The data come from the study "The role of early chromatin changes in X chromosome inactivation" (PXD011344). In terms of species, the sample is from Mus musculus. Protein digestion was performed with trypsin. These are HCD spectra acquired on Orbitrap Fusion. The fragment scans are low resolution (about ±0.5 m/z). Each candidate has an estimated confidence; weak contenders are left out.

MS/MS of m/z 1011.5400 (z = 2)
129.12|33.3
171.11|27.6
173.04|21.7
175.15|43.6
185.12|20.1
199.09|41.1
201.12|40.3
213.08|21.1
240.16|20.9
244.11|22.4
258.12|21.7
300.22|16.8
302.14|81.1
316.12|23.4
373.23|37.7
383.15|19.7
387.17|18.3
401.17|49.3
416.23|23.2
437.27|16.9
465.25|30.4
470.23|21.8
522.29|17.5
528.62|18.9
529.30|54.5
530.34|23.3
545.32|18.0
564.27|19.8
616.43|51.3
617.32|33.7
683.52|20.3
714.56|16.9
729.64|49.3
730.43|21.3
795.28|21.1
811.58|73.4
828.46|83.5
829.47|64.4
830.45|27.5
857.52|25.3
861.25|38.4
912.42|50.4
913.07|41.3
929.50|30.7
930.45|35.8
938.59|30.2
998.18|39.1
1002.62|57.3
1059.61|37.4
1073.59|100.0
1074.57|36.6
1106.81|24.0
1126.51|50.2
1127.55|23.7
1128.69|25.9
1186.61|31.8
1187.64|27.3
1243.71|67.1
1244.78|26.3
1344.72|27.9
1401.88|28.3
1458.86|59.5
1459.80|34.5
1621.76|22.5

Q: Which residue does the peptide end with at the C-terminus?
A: Arginine, R.

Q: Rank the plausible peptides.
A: VVCVYGGTGISEQIAELKR
Match confidence: near certain

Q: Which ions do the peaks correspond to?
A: a2 at 171.11 | y1 at 175.15 | b2 at 199.09 | b3 at 302.14 | a4 at 373.23 | b4-18 at 383.15 | b4 at 401.17 | y3 at 416.23 | y4 at 545.32 | b5 at 564.27 | y5 at 616.43 | y6 or y14^2 at 729.64 | y15^2 at 811.58 | y7 at 857.52 | y16^2 at 861.25 | y17^2 at 912.42 | precursor-18^2 at 1002.62 | y9 at 1073.59 | y9 iso1 at 1074.57 | y10 at 1186.61 | y10 iso1 at 1187.64 | y11 at 1243.71 | y11 iso1 at 1244.78 | y12 at 1344.72 | y13 at 1401.88 | y14 at 1458.86 | y14 iso1 at 1459.80 | y15 at 1621.76

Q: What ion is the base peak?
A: m/z 1073.59 corresponds to y9, i.e. the last 9 residues (SEQIAELKR), charge 1+.

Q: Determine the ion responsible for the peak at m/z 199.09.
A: m/z: 199.09 | Ion: b2 | Description: the first 2 residues (VV), charge 1+

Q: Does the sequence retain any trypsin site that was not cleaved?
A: 1 skipped, after K18.